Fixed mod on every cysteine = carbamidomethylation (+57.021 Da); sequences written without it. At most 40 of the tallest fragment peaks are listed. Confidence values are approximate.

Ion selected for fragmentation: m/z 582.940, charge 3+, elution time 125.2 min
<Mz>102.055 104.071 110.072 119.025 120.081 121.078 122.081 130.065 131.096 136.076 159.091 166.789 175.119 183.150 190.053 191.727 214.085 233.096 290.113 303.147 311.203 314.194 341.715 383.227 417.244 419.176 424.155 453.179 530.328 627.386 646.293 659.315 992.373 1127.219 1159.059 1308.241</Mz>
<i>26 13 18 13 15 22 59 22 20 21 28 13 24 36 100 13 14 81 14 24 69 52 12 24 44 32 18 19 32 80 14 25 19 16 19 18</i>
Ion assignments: 175.119 y1 +R, 417.244 y3 +LE, 530.328 y4 +I, 627.386 y5 +P, 314.194 y5++, 646.293 b5, 102.055 immonium E, 110.072 immonium H, 136.076 immonium Y
Ranked matches:
1. TYHMLDDDEPILER, 90%
Formula: C75H115N19O27S; Calculated monoisotopic mass: 1745.7931 Da; Cleavages seen: 5 of 13; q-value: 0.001; From protein: Nucleosome assembly protein (LOC112280406, A0A2K1KTH6); Location: 192-205; Taxon: Physcomitrium patens; Stretches of unproven order: T1-L5, D6-E9, L12-E13

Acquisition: The sample under study is from Physcomitrium patens. 15N metabolic labelling of protonema, mill homogenisation, SDS extraction, FASP tryptic digestion; nanoLC C18 50 cm gradient on Q Exactive Plus, positive mode, top-12 HCD data-dependent acquisition. Sample conditions: material: protonema; treatment: low light; mixed genotypes: wild type background (plastid roGFP2 sensor line) and gr1 knockout. Digestion protease: trypsin. The data were collected using HCD fragmentation.